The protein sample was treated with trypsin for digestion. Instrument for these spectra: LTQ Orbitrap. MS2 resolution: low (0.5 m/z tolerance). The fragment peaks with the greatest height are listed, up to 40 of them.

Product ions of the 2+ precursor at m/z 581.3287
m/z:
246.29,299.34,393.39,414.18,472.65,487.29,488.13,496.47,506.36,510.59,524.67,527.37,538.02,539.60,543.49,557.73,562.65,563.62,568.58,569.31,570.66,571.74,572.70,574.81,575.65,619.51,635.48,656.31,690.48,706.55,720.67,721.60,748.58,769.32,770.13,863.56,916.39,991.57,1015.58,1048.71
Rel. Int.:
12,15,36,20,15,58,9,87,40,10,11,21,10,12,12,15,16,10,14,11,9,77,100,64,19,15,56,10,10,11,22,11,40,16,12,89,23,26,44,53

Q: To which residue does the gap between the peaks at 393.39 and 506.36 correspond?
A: Taking the difference yields 112.97, in agreement with leucine or isoleucine (L/I), residue mass 113.08.

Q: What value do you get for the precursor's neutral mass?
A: The calculation (m/z − 1.00728) × 2 returns 1160.643 Da.

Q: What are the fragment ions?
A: 246.29 [y2 +VK] | 393.39 [y3 +F] | 506.36 [y4 +L] | 635.48 [y5 +E] | 748.58 [y6 +L] | 863.56 [y7 +D] | 991.57 [y8 +Q] | 496.47 [y8²⁺] | 1048.71 [y9 +G] | 299.34 [b3 +IGQ] | 414.18 [b4 +D] | 527.37 [b5 +L] | 656.31 [b6 +E] | 1015.58 [b9 +LFV] | 572.70 [p-H2O²⁺]

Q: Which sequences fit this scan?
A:
* IGQDLELFVK (confidence 99%)

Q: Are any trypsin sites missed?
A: No, none.

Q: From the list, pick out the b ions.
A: b3, b4, b5, b6 and b9.

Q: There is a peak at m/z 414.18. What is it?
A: Peak at m/z 414.18, assigned b4: the first 4 residues (IGQD), charge 1+.